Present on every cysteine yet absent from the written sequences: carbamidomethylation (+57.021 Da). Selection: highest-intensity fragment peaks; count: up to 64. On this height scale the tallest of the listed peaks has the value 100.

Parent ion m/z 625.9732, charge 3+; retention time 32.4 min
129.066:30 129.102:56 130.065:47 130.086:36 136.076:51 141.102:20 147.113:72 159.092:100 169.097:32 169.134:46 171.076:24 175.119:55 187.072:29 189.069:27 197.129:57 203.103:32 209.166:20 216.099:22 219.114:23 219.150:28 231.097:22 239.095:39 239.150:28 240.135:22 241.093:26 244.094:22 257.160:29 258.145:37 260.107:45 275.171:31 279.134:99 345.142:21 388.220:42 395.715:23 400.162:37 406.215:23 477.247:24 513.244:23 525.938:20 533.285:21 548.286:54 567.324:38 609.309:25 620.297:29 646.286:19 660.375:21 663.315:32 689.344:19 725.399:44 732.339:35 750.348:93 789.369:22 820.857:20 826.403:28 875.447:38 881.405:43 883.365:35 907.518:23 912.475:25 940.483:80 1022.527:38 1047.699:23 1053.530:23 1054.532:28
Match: VRPVDGTTNWSDAAMQK (prob. 99%)
Monoisotopic mass: 1874.8945 Da
Explained intensity: 39%
Cleavages seen: 10 of 16
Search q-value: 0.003
Observed mass: 1874.898 Da
Termini: one end was not made by the enzyme
Order taken from the database: V1-D5, G6-T7, T8-N9
Assignments:
y_1 +K	147.113
y_2 +Q	275.171
y_3 +M	406.215
y_4 +A	477.247
y_5 +A	548.286
y_6 +D	663.315
y_7 +S	750.348
b_5	567.324
b_7 +GT	725.399
b_9 +TN	940.483
y_1-H2O	129.102
y_1-NH3	130.086
y_2-H2O	257.160
y_2-NH3	258.145
y_6-NH3	646.286
y_7-H2O	732.339
b_2-NH3	239.150
prec-NH3^3	620.297
internal-SDAA	345.142
imm. W	159.092

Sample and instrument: The runs appear to be proteomic (1 µg total) injections of what may be sand samples, possibly extracted with acetic acid. They fall into two groups (e1 and e2) with three runs each. The proteins underwent trypsin digestion. Fragmentation technique: HCD.